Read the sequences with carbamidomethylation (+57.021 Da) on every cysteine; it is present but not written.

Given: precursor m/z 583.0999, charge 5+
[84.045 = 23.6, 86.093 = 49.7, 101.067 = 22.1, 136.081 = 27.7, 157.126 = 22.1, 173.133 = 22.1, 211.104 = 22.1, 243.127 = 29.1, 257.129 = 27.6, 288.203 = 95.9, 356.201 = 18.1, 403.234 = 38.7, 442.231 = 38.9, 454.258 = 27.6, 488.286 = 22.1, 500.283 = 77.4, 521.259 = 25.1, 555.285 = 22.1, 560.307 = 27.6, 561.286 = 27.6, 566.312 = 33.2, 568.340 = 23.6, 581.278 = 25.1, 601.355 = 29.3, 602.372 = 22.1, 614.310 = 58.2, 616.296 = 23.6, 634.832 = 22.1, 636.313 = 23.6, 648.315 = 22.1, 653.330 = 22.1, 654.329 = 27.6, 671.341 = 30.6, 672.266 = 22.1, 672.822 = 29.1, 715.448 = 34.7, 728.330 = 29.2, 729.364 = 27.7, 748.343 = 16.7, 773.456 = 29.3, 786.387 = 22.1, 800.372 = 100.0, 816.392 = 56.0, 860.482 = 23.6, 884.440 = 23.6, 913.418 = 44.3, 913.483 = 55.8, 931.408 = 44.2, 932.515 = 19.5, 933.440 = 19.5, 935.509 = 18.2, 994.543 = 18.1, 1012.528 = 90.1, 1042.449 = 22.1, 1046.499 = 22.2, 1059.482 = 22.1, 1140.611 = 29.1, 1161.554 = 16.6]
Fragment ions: 800.372 b7, 288.203 y2, 1012.528 b9, 500.283 y4, 816.392 y7, 913.483 b8, 913.418 y8-H2O, 931.408 y8, 442.231 b4, 403.234 y3, 671.341 b6, 672.822 y12(2+), 1140.611 b10, 729.364 y6, 84.045 imm E-H2O, 616.296 y11(2+), 634.832 b11(2+), 653.330 b6-H2O, 1042.449 y9-NH3, 1059.482 y9, 994.543 b9-H2O
Best hit: KPSETQELVQQVLSLATQDSDNPDLR (confident)
Mods: none | Formula: C122H203N35O47 | Calculated monoisotopic mass: 2910.4571 Da | Share of listed intensity explained: 49% | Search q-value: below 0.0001 | Species: Homo sapiens | Measured neutral mass: 2910.463 Da | Stretches of unproven order: K1-E4, T5-Q6, V12-S14, A16-T17, D21-N22, L25-R26

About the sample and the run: Organism(s): Homo sapiens. Shotgun proteome profiling of a human induced pluripotent stem cell line using a long monolithic silica C18 column without prefractionation. Replicate injections were measured to build a protein database; no experimental comparison is designed. Recorded for this sample: material: induced pluripotent stem cells; strain: 32R1-P32. Digestion was done with trypsin. The peptides were measured on TripleTOF 5600.